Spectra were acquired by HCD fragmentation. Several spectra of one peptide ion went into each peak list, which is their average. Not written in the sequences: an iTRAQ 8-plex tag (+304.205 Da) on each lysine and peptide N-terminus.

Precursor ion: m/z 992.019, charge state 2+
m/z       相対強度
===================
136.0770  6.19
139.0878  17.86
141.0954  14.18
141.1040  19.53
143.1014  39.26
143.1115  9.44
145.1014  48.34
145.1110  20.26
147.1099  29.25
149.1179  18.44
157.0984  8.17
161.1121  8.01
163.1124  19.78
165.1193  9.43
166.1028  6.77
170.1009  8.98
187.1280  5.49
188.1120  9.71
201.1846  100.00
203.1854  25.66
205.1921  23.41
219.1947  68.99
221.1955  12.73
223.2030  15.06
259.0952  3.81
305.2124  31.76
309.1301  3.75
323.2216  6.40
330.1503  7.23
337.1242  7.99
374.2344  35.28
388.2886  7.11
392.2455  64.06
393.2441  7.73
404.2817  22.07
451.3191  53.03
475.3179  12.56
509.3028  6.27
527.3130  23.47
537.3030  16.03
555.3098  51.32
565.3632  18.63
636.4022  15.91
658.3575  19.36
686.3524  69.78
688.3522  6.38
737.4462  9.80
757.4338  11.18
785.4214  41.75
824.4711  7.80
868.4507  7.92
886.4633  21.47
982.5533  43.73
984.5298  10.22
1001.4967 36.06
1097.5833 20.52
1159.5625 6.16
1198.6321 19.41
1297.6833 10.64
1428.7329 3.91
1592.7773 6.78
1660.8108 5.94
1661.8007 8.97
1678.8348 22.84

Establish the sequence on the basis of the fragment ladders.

The precursor at m/z 992.019, charge 2+, has a neutral mass of 1982.023 Da.

The y-ion series, read from the C-terminus, with a start of 19.018 (water plus a proton):
y1 451.3191: +432.3013 = K(+304.21)
y2 565.3632: +114.0441 = N
y3 636.4022: +71.0390 = A
y4 737.4462: +101.0440 = T
y5 824.4711: +87.0249 = S
y7 982.5533: +158.0822 = a gap (could be A + S, or G + T, in either order)
y8 1097.5833: +115.0300 = a mass that would fit D
y9 1198.6321: +101.0488 = T
y10 1297.6833: +99.0512 = V
y11 1428.7329: +131.0496 = M
Gap between the last y ion and the whole peptide (MH+): 554.30 = a gap (could be C + F, or S + Y, after taking off the terminal +304.21, in either order)

Start at 1.007 (a proton) and follow the b series from the N-terminus:
b1 392.2455: +391.2382 = S with the terminal +304.21
b2 555.3098: +163.0643 = Y
b3 686.3524: +131.0426 = M
b4 785.4214: +99.0690 = V
b5 886.4633: +101.0419 = T
b6 1001.4967: +115.0334 = a mass that would fit D
b8 1159.5625: +158.0658 = a gap (could be A + S, or G + T, in either order)

Reading, N- to C-terminus: SYMVT[115.0334][158.0658]STANK (unresolved stretches are given as masses).

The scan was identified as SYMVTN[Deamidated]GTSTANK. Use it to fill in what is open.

115.0334 = N[Deamidated] (calculated 115.027)
158.0658 = GT (calculated 158.069)
The peptide's calculated mass is 1982.024 Da.

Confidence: very strong, 99%
Explained peaks:
136.0770,imm(Y)
305.2124,cleaved tag
392.2455,b1
393.2441,b1 13C
451.3191,y1
527.3130,a2
537.3030,b2-H2O
555.3098,b2
565.3632,y2
636.4022,y3
658.3575,a3
686.3524,b3
737.4462,y4
757.4338,a4
785.4214,b4
824.4711,y5
868.4507,b5-H2O
886.4633,b5
982.5533,y7
1001.4967,b6
1097.5833,y8
1159.5625,b8
1198.6321,y9
1297.6833,y10
1428.7329,y11